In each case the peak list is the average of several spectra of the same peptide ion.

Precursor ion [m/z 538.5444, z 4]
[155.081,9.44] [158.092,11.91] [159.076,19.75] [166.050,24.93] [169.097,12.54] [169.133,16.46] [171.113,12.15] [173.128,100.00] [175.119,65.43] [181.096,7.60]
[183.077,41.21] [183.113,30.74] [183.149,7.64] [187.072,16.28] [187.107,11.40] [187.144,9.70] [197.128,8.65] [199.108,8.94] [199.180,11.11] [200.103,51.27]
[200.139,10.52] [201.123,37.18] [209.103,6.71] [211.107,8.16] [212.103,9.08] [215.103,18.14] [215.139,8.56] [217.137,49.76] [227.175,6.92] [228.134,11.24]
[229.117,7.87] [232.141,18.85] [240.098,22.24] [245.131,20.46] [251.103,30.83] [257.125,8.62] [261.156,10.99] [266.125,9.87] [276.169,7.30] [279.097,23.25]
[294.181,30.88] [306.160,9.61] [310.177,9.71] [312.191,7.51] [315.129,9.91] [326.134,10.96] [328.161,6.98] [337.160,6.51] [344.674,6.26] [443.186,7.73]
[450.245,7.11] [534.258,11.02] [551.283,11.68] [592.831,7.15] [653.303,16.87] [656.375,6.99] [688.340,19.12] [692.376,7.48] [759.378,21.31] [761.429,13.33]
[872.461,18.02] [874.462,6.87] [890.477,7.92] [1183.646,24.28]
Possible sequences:
#1 AQVDAQQVKPTILAHQEFK (confidence 0.90)
Modifications: none
Backbone bonds with an ion: 8 of 18
Residues whose order the peaks leave open: A1-Q2, V3-V8, P10-I12, Q16-E17, F18-K19
Peak labels:
- 183.077: b2-NH3
- 200.103: b2
- 276.169: y2-H2O
- 294.181: y2
- 312.191: internal PTI
- 315.129: internal DAQ
- 328.161: internal AQQ
- 337.160: internal AHQ
- 344.674: y5²⁺
- 443.186: internal DAQQ
- 450.245: internal LAHQ
- 534.258: y4-NH3
- 551.283: y4
- 656.375: y11²⁺
- 688.340: y5
- 759.378: y6
- 761.429: y13-NH3²⁺
- 872.461: y7
- 1183.646: y10

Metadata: The sample under study is from Escherichia coli. Peptide fragmentation: HCD.